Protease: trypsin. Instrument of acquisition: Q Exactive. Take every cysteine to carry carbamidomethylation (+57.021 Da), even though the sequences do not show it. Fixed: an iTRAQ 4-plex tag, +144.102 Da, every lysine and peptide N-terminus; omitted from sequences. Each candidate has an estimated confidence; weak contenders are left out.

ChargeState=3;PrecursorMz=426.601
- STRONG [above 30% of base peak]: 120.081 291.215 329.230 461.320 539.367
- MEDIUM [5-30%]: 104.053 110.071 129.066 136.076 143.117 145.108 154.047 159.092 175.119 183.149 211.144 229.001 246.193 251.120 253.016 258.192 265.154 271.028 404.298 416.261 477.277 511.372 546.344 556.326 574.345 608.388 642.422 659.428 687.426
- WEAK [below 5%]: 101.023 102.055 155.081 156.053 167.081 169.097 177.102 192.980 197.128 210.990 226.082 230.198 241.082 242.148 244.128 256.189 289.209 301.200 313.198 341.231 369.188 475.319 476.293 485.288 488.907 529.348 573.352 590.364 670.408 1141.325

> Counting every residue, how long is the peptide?
A total of 9 residues.

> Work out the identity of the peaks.
104.053 immonium M, 120.081 immonium F, 145.108 whole tag, 169.097 int AP, 183.149 int PI-28, 211.144 int PI, 230.198 a1, 258.192 b1, 291.215 y1, 329.230 b2, 404.298 y2, 461.320 y3, 511.372 a4, 539.367 b4, 608.388 y4, 670.408 b5

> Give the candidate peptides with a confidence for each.
LAPIMFGIK
How sure: near certain, 99%